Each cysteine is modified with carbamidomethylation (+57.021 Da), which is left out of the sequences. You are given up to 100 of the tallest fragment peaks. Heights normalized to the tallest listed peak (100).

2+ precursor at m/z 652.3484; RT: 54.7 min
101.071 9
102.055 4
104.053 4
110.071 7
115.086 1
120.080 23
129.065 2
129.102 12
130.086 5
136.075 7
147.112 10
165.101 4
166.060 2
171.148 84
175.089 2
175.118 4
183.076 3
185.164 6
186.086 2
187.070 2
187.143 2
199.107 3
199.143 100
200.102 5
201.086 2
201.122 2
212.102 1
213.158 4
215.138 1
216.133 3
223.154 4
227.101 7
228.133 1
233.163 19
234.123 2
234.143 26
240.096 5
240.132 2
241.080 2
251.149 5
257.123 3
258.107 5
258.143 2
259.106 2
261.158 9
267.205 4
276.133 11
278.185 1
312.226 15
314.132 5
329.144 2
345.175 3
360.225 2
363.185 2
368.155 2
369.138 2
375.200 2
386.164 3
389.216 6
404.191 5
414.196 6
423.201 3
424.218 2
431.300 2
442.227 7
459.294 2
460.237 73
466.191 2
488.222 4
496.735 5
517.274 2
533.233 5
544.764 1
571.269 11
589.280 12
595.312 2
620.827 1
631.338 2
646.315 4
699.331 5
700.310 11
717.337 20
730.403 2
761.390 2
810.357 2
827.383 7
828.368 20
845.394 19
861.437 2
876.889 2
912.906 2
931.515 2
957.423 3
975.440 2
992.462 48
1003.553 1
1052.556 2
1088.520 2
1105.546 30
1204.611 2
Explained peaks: 199.143 -> b2, 171.148 -> a2, 460.237 -> y4, 992.462 -> y8, 1105.546 -> y9, 234.143 -> y2, 120.080 -> immonium F, 717.337 -> y6, 828.368 -> y7-NH3, 233.163 -> internal IF-CO, 845.394 -> y7, 312.226 -> b3, 589.280 -> y5, 129.102 -> y1-H2O, 700.310 -> y6-NH3, 276.133 -> internal FQ, 571.269 -> y5-H2O, 147.112 -> y1, 101.071 -> immonium Q, 261.158 -> internal IF, 827.383 -> y7-H2O, 442.227 -> y4-H2O, 227.101 -> internal EP, 414.196 -> y7-H2O(2+), 389.216 -> internal IFQ, 185.164 -> internal VI-CO, 258.107 -> internal QE, 496.735 -> y8(2+), 240.096 -> internal QE-H2O, 314.132 -> internal PES, 130.086 -> y1-NH3, 533.233 -> internal FQQE, 699.331 -> y6-H2O, 404.191 -> internal FQQ, 102.055 -> immonium E, 213.158 -> internal VI, 488.222 -> y8-NH3(2+), 216.133 -> y2-H2O, 423.201 -> y7(2+), 386.164 -> internal QQE, 199.107 -> internal EP-CO, 257.123 -> internal QQ, 345.175 -> y3-H2O, 1088.520 -> y9-NH3, 517.274 -> internal IFQQ, 363.185 -> y3, 975.440 -> y8-NH3, 1204.611 -> y10, 368.155 -> internal QQE-H2O, 459.294 -> b4, 360.225 -> internal VIF, 431.300 -> a4, 544.764 -> y9-NH3(2+)
Proposed sequence: VVIFQQEPESK
Confidence: 0.99
Calculated monoisotopic mass: 1302.6820 Da | Backbone bonds with an ion: 10 of 10 | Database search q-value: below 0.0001 | Precursor neutral mass: 1302.682 Da | Order taken from the database: none

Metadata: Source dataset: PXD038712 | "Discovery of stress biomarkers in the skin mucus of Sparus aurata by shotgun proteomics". The sample originates from Sparus aurata. Experimental condition: material: skin mucus; treatment: hypoxia. The digest was prepared with trypsin. The experiment used Q Exactive as its mass spectrometer.